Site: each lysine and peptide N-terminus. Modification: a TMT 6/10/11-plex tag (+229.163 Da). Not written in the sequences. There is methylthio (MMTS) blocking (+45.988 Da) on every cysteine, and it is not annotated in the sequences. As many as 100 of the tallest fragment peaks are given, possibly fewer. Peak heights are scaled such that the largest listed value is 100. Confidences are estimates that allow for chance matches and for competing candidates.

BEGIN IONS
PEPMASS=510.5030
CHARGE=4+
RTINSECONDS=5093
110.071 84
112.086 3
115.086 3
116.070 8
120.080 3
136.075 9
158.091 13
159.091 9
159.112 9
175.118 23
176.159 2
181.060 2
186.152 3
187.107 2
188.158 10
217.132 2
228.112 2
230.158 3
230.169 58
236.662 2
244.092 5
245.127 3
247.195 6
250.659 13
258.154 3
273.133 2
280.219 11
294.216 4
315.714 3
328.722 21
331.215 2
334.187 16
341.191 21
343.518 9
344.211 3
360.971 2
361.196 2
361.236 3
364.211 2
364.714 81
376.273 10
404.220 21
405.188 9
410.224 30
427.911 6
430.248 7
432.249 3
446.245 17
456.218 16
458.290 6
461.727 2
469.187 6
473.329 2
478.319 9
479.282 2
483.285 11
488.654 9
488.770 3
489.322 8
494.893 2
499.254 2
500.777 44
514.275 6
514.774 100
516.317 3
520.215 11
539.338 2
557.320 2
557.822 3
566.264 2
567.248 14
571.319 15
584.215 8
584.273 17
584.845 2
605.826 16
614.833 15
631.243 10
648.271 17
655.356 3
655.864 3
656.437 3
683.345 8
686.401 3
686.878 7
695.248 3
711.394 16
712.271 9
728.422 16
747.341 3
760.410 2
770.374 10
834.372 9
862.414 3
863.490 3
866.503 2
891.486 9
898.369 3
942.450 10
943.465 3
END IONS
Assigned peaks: 175.118: y1 +R | 469.187: y3 +M[+15.9949]M[+15.9949] | 584.215: y4 +D | 712.271: y5 +Q | 898.369: y7 +SV | 344.211: b1 +N | 250.659: b2++ +R | 728.422: b4 +LD | 364.714: b4++ | 891.486: b5 +Y | 446.245: b5++ | 514.774: b6++ +H | 343.518: b6+++ | 571.319: b7++ +I | 614.833: b8++ +S | 410.224: b8+++ | 158.091: y1-NH3 | 258.154: y2-CH4SO | 405.188: y3-CH4SO | 520.215: y4-CH4SO | 648.271: y5-CH4SO | 695.248: y5-NH3 | 747.341: y6-CH4SO | 834.372: y7-CH4SO | 483.285: b2-NH3 | 711.394: b4-NH3 | 605.826: b8-H2O++ | 655.356: b9-H2O++ | 863.490: a5 | 159.112: int. SV-CO | 187.107: int. SV | 244.092: int. QD | 110.071: imm H | 112.086: imm R-NH3 | 136.075: imm Y | 230.169: cleaved tag
Proposed sequence: NRLDYHISVQDM[+15.9949]M[+15.9949]R (high)
Formula: C82[13C]4H140N25[15N]O27S2
Theoretical neutral mass: 2037.9927 Da
Share of listed intensity explained: 61%
Backbone bonds with an ion: 11 of 13
Protein match: ATP synthase peripheral stalk subunit b, mitochondrial (Atp5pb, P19511)
Protein positions: 195-208
Protein's organism: Rattus norvegicus
Neutral mass: 2037.983 Da

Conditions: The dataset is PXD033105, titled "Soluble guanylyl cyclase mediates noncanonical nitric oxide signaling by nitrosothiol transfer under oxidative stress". The study covers Mus musculus and Rattus norvegicus. Cleavage enzyme: trypsin. The experiment used Q Exactive HF as its mass spectrometer.